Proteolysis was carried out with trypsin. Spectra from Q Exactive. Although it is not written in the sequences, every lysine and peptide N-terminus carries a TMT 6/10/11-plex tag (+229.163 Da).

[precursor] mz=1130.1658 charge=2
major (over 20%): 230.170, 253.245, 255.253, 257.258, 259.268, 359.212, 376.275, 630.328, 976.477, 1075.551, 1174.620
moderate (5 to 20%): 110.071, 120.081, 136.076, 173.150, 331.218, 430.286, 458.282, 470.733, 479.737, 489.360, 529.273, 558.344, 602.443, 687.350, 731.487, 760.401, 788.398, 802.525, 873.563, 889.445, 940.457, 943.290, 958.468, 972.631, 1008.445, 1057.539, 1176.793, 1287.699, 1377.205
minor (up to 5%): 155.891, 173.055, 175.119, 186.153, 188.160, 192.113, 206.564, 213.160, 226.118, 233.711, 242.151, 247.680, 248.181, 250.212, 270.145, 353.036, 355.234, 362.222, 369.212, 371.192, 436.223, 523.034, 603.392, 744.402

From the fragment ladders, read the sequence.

The neutral mass calculated from the precursor m/z 1130.1658 and charge 2+ is 2258.317 Da.

y ladder as read from the C-terminus, with water plus a proton (19.018) as the base:
y1 376.275: +357.257 = K(+229.16)
y2 489.360: +113.085 = L/I
y3 602.443: +113.083 = L/I
y4 731.487: +129.044 = E
y5 802.525: +71.038 = A
y6 873.563: +71.038 = A
y7 972.631: +99.068 = V
What is left from the last y ion to MH+: 1286.69 = a gap, left open

Take a proton (1.007) as the start and read the b series from the N-terminus:
b1 359.212: +358.205 = E with the terminal +229.16
b2 458.282: +99.070 = V
b4 630.328: +172.046 = a gap, perhaps D + G
b5 687.350: +57.022 = G
b6 788.398: +101.048 = T
b7 889.445: +101.047 = T
b8 976.477: +87.032 = S
b9 1075.551: +99.074 = V
b10 1174.620: +99.069 = V
b11 1287.699: +113.079 = L/I

These singly charged ions give only part of the sequence: EV<172.046>GTTSVVLVAAELLK. L = Leu or Ile.

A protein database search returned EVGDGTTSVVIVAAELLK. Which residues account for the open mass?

Gap 172.046 -> GD (172.048)
Its calculated mass is 2258.314 Da, and the precursor gives 2258.317.

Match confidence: confident, 99%
Peak assignments: 230.170 is cleaved tag | 376.275 is y1 | 630.328 is b4 | 359.212 is b1 | 1174.620 is b10 | 976.477 is b8 | 1075.551 is b9 | 489.360 is y2 | 458.282 is b2 | 331.218 is a1 | 1057.539 is b9-H2O | 972.631 is y7 | 958.468 is b8-H2O | 873.563 is y6 | 1287.699 is b11 | 602.443 is y3 | 731.487 is y4 | 687.350 is b5 | 802.525 is y5 | 889.445 is b7 | 788.398 is b6 | 760.401 is a6 | 430.286 is a2 | 371.192 is int VAAE | 355.234 is int IVAA | 242.151 is int VAA | 173.055 is int GD | 213.160 is int VI